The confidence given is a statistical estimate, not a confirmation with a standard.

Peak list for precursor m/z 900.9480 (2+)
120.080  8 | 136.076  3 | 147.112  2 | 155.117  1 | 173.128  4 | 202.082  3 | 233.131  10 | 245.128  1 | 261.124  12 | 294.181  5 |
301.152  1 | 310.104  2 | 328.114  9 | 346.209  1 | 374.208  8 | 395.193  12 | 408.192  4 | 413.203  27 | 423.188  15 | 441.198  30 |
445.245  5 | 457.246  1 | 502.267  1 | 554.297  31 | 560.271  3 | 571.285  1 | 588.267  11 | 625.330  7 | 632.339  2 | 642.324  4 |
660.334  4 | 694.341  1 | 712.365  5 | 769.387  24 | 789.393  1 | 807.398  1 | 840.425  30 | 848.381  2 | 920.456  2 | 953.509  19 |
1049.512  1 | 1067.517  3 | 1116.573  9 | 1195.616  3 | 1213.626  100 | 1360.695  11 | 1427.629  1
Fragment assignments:
mz,ion
147.112,y1
294.181,y2
457.246,y3
554.297,y4
625.330,y5
712.365,y6
769.387,y7
840.425,y8
953.509,y9
1116.573,y10
1213.626,y11
1360.695,y12
328.114,b3
441.198,b4
588.267,b5
848.381,b7
1195.616,y11-H2O
310.104,b3-H2O
423.188,b4-H2O
413.203,a4
560.271,a5
245.128,internal FP
261.124,internal PY
374.208,internal PYL
408.192,internal FPY
445.245,internal SLFP
502.267,internal PYLAG
120.080,immonium F
136.076,immonium Y
Best match: [-17.0265]-QESLFPYLAGSAPYFK
Estimated probability: 99%
Not ruled out: nothing close
Elemental formula: C88H121N17O24 | Precursor error: +2.4 ppm | Explained intensity: 88% | Neutral mass: 1799.881 Da | Order taken from the database: Q1-S3

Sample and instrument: enzyme=trypsin.